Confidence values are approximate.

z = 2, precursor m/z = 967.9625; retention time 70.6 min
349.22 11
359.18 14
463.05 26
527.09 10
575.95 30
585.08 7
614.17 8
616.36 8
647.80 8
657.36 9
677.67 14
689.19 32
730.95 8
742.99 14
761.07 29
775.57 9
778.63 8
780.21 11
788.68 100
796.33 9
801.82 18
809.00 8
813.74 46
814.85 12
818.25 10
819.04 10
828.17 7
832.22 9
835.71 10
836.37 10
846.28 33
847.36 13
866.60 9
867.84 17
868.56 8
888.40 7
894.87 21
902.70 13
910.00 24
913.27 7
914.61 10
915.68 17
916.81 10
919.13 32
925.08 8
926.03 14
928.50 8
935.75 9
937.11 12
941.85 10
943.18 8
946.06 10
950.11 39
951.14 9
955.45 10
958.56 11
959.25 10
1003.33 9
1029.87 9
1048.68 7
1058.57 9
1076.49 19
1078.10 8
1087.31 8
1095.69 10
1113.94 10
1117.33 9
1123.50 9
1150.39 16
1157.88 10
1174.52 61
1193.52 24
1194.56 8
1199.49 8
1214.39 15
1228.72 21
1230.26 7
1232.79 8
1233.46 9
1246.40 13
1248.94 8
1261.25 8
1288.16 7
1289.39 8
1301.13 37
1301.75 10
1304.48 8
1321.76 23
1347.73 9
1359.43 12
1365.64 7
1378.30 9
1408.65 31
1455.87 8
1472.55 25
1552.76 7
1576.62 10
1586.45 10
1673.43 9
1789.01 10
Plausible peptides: {"DQDPASFGNNSLLLNSSR": "99%"}
Elemental formula: C80H127N25O31; Error: -1.3 ppm; Intensity explained: 36%; Bond coverage: 11 of 17; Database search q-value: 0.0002; Source protein: Sucrase-isomaltase, intestinal (Mgam, A0A571BF69); Neutral mass: 1933.910 Da; Order taken from the database: D1-Q2, P4-A5, N10-L12, S16-R18
Interpreted peaks:
y3	349.22
b3	359.18
y4	463.05
b5	527.09
y5	575.95
b6	614.17
y6	689.19
b7	761.07
y15++	788.68
b8	818.25
y16++	846.28
y9	1003.33
y10	1117.33
y11	1174.52
b12	1246.40
y12-NH3	1304.48
y12	1321.76
b13	1359.43
y13	1408.65
b14	1472.55
y15	1576.62
b15	1586.45

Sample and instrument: Proteins were cut into peptides with trypsin. Acquisition details: instrument Orbitrap Fusion Lumos, fragmentation CID. Low-resolution MS/MS; allow 0.5 m/z on fragment masses.